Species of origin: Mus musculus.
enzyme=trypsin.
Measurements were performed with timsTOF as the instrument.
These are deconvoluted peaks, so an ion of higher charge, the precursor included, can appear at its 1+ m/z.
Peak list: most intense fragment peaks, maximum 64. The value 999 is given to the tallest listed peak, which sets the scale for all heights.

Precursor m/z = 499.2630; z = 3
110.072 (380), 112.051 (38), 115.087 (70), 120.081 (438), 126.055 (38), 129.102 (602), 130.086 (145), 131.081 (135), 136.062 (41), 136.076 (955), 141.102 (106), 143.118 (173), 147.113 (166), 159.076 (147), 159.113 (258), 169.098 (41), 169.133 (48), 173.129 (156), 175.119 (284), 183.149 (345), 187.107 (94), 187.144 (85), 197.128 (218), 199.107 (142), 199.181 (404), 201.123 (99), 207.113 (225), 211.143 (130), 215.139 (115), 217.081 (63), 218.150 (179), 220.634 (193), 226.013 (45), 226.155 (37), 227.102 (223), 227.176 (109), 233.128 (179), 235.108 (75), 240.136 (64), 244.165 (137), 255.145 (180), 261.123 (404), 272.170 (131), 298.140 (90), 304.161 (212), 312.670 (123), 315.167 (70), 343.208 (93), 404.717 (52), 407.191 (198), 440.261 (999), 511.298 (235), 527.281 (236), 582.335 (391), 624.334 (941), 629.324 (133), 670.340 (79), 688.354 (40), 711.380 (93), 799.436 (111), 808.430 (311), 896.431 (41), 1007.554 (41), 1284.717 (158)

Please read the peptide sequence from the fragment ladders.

With a charge of 3+, the precursor at m/z 499.2630 amounts to 1494.767 Da as a neutral molecule.

The y series is read from the C-terminus and starts from water plus a proton (19.018):
y1 175.119: +156.101 = R
y2 272.170: +97.051 = P
y3 343.208: +71.038 = A
y4 440.261: +97.053 = P
y5 511.298: +71.037 = A
y6 582.335: +71.037 = A
y7 711.380: +129.045 = E
y8 808.430: +97.050 = P
What remains between the final y ion and the whole peptide (MH+)? 687.34 = a gap of unknown composition

b ions, from the N-terminus, starting at a proton (1.007):
b2 227.176: +226.169 = a gap consistent with L/I + L/I
b? 688.354: +461.178 = a gap of unknown composition

From these steps alone: <226.169><461.178>PEAAPAPR.

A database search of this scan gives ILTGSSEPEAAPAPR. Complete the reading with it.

The gap of 226.169 is IL, calculated 226.168.
The gap of 461.178 is TGSSE, calculated 461.176.
Calculated mass 1494.768 Da; observed 1494.767 Da.

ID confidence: secure, 99%
Fragment matches:
440.261  y4
199.181  a2
582.335  y6
808.430  y8
175.119  y1
511.298  y5
220.634  y4++
255.145  y2-NH3
272.170  y2
227.176  b2
711.380  y7
343.208  y3
298.140  PEA internal
670.340  b7-H2O
240.136  AAP internal
404.717  y8++
896.431  b9-H2O
688.354  b7